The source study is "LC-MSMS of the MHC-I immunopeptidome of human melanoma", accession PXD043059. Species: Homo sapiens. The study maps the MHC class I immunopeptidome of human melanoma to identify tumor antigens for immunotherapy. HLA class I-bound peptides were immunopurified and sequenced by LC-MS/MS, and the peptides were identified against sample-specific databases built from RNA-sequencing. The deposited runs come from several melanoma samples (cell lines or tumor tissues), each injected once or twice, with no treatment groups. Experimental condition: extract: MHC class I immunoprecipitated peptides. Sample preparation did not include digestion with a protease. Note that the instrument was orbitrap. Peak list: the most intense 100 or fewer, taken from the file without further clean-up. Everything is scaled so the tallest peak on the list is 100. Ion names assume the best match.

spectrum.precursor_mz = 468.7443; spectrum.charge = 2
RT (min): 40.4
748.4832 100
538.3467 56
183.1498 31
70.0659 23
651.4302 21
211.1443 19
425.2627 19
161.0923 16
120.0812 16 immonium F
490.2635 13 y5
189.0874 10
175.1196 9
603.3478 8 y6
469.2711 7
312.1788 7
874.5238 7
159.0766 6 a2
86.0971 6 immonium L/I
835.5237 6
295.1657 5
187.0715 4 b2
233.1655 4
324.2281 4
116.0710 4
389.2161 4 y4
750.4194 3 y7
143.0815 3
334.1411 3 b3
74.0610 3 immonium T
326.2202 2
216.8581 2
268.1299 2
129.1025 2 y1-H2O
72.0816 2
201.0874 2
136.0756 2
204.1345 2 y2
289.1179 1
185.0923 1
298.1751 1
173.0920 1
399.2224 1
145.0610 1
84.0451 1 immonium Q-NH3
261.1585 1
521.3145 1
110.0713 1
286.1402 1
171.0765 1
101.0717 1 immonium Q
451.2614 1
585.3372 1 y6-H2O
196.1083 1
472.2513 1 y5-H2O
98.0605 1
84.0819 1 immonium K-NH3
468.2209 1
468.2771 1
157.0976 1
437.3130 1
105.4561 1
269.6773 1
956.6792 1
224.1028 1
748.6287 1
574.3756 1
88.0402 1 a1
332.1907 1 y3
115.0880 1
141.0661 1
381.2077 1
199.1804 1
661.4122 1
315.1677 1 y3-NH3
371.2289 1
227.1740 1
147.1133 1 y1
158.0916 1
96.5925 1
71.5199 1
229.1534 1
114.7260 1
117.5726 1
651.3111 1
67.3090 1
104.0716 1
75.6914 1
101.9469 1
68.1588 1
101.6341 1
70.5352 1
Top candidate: DAFITGQGK (0.99)
Modifications: none
Chemical formula: C41H65N11O14
Theoretical neutral mass: 935.4712 Da
Intensity explained: 16%
Source protein: GPI-anchor transamidase component PIGT (PIGT, Q969N2)
Protein positions: 247-255
Protein's organism: Homo sapiens
Precursor neutral mass: 935.474 Da
Order taken from the database: D1-A2
Another precursor seems to contribute: TSPIIIHR, charge 2, m/z 468.79; its peaks: y1 175.1196, b2 189.0874, b3 286.1402, y2 312.1788, b4 399.2224, y3 425.2627, y4 538.3467, y5 651.4302, y6 748.4832